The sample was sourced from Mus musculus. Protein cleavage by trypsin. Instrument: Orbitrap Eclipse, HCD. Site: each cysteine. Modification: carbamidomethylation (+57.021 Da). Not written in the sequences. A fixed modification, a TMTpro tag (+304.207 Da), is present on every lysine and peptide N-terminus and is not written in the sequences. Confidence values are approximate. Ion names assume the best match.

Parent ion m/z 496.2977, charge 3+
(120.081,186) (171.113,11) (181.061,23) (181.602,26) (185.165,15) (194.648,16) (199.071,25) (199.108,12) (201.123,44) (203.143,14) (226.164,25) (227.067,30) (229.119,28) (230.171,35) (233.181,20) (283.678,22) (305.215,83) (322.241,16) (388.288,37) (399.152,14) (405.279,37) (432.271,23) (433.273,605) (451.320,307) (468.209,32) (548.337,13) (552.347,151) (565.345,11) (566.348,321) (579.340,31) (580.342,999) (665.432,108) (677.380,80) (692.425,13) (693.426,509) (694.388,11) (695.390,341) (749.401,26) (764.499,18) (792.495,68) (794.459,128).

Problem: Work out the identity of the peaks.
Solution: 120.081 is imm(F) | 201.123 is VE-CO internal | 226.164 is y1^2+ | 229.119 is VE internal | 283.678 is y2^2+ | 305.215 is cleaved tag | 405.279 is a1 | 433.273 is b1 | 451.320 is y1 | 548.337 is y2-H2O | 552.347 is a2 | 566.348 is y2 | 580.342 is b2 | 665.432 is a3 | 677.380 is y3-H2O | 693.426 is b3 | 695.390 is y3 | 764.499 is a4 | 792.495 is b4 | 794.459 is y4

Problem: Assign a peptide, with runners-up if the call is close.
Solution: QFLVEDK
ID confidence: near certain, 99%